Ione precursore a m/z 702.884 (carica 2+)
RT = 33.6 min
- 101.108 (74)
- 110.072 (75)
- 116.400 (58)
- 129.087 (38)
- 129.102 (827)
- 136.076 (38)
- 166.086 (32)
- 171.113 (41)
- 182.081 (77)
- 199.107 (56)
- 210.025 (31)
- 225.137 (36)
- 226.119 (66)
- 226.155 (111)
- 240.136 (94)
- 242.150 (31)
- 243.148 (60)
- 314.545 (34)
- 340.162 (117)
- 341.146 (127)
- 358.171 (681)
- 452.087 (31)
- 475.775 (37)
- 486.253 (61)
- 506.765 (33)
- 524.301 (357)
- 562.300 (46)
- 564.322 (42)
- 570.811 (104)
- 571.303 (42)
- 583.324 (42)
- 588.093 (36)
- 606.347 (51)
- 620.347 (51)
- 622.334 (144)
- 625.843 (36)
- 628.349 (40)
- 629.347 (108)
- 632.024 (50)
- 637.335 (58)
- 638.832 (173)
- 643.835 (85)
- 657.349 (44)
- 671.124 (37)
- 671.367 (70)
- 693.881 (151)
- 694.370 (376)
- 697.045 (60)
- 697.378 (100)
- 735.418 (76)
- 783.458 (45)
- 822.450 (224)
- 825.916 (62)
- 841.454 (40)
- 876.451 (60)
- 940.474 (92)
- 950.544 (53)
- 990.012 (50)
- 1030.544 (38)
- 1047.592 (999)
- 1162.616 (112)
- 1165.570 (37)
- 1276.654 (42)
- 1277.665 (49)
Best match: KNDPKSINSRVF (very high, 99%)
Molecular formula: C61H101N19O19
Monoisotopic mass: 1403.7521 Da
Intensity explained: 61%
Bonds covered: 9 of 11
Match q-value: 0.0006
Measured neutral mass: 1403.753 Da
Cleavage: one end was not made by the enzyme
Order taken from the database: N8-R10
Peak identities: [(166.086, "y1"), (622.334, "y5"), (735.418, "y6"), (822.450, "y7"), (950.544, "y8"), (475.775, "y8++"), (1047.592, "y9"), (524.301, "y9++"), (1162.616, "y10"), (1276.654, "y11"), (638.832, "y11++"), (243.148, "b2"), (358.171, "b3"), (583.324, "b5"), (570.811, "b10++"), (620.347, "b11++"), (225.137, "b2-H2O"), (226.119, "b2-NH3"), (340.162, "b3-H2O"), (341.146, "b3-NH3"), (562.300, "b10-NH3++"), (101.108, "a1"), (693.881, "p-H2O++"), (694.370, "p-NH3++"), (226.155, "int(PK)"), (1277.665, "y11 isotope")]

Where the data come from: The sample was obtained from Homo sapiens. The proteins were cleaved with chymotrypsin. The instrument was Q Exactive Plus, and the fragmentation method was HCD.